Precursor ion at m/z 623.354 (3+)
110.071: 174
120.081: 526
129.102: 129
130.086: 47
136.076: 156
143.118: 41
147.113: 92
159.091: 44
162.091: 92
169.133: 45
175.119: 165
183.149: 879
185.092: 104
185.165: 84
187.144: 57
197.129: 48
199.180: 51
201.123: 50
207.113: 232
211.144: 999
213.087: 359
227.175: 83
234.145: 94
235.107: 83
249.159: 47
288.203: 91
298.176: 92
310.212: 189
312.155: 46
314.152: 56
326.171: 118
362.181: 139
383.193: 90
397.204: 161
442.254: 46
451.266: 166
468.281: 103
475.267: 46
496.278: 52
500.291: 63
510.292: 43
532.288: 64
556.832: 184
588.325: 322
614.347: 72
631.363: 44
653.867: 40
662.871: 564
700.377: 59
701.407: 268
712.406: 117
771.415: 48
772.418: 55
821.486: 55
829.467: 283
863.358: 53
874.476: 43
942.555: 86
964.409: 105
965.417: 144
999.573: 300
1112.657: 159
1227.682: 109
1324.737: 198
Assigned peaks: 175.12 y1, 288.20 y2, 451.27 y3, 588.33 y4, 701.41 y5, 829.47 y6, 942.56 y7, 999.57 y8, 500.29 y8(2+), 1112.66 y9, 556.83 y9(2+), 1227.68 y10, 614.35 y10(2+), 1324.74 y11, 662.87 y11(2+), 712.41 y12(2+), 235.11 b2, 653.87 y11-H2O(2+), 314.15 b3-H2O, 207.11 a2, 169.13 internal VP-CO, 183.15 internal PI-CO, 185.09 internal SP, 197.13 internal VP, 211.14 internal PI, 213.09 internal PD, 298.18 internal SPI, 310.21 internal PIV, 312.16 internal VPD, 326.17 internal PDL, 383.19 internal PDLG, 496.28 internal PDLGL, 110.07 H immonium, 120.08 F immonium, 136.08 Y immonium
Top candidate: FSPIVPDLGLQIHYLR
Reliability: very strong
Theoretical neutral mass: 1867.0356 Da | Intensity explained: 78% | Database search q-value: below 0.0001 | Organism: Homo sapiens | Residues whose order the peaks leave open: F1-S2, P3-I4

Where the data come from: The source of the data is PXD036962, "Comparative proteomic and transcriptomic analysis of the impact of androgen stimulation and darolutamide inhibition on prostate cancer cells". The specimen is from Homo sapiens. Recorded for this sample: strain: VCaP; material: prostate cancer cell line. Proteins were proteolysed with trypsin. Fragment spectra were generated by HCD and measured on Q Exactive Plus.